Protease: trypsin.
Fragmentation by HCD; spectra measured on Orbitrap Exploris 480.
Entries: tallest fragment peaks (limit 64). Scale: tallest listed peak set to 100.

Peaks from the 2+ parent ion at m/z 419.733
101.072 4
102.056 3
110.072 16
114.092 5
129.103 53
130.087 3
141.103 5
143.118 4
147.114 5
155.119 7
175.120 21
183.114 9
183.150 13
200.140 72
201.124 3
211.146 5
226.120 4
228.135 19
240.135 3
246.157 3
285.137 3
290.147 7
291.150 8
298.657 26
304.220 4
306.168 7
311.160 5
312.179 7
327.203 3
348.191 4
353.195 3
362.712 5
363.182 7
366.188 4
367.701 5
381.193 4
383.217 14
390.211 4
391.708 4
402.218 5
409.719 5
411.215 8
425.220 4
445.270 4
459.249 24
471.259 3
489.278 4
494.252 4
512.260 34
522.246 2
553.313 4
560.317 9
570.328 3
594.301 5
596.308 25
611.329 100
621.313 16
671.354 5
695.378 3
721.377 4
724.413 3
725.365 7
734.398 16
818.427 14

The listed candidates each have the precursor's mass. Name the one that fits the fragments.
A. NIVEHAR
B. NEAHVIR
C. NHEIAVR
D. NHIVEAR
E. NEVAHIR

The answer is A. b and y ion matches: 10 for A, 3 for B, 3 for C, 4 for D and 3 for E.

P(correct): 99%
Peaks accounted for:
175.120  y1
246.157  y2
383.217  y3
512.260  y4
611.329  y5
306.168  y5²⁺
724.413  y6
362.712  y6²⁺
228.135  b2
327.203  b3
366.188  y3-NH3
494.252  y4-H2O
594.301  y5-NH3
200.140  a2
411.215  prec-NH3²⁺
102.056  E immonium
110.072  H immonium